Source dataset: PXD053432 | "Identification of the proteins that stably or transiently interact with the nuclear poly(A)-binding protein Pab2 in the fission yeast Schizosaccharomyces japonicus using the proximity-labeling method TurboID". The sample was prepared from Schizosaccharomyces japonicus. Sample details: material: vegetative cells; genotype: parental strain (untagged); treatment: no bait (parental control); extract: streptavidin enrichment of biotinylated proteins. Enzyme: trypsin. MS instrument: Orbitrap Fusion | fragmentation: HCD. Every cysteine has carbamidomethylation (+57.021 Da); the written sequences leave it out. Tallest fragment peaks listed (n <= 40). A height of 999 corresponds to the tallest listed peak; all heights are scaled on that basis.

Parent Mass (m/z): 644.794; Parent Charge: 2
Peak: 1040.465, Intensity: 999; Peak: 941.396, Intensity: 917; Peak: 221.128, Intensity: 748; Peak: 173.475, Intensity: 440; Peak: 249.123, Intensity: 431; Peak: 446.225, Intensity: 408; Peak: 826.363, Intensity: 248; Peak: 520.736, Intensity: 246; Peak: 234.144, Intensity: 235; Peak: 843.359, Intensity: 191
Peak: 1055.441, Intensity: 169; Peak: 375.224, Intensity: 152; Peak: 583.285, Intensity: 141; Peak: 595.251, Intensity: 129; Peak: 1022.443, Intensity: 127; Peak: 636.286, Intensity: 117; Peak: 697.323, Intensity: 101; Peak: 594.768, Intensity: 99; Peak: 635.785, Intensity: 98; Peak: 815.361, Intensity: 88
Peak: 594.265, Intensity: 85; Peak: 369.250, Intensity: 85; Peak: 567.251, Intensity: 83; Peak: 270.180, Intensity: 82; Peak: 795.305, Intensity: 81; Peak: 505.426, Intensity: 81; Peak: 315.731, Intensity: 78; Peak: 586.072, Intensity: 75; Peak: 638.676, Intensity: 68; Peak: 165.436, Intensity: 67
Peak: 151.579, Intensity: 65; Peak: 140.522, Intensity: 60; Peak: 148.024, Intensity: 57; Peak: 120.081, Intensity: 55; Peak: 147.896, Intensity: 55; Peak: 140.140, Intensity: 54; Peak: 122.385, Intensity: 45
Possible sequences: {"TFVDENHPDSK": "99%"}
Modifications: none
Theoretical neutral mass: 1287.5731 Da
Share of listed intensity explained: 76%
Backbone bonds with an ion: 8 of 10
Protein match: Phosphotransferase (hxk1, B6K6J9)
Residues: 140-150
Precursor neutral mass: 1287.573 Da
Order not fixed by the main ion series: P8-D9, S10-K11
Marked peaks: immonium F 120.081, a(2) 221.128, y(2) 234.144, b(2) 249.123, y(4) 446.225, y(9)^2 520.736, y(5) 583.285, y(10)^2 594.265, y(10)^2 iso1 594.768, parent-H2O^2 635.785, parent-NH3^2 636.286, y(6) 697.323, a(7) 815.361, y(7) 826.363, b(7) 843.359, y(8) 941.396, y(9)-H2O 1022.443, y(9) 1040.465, b(9) 1055.441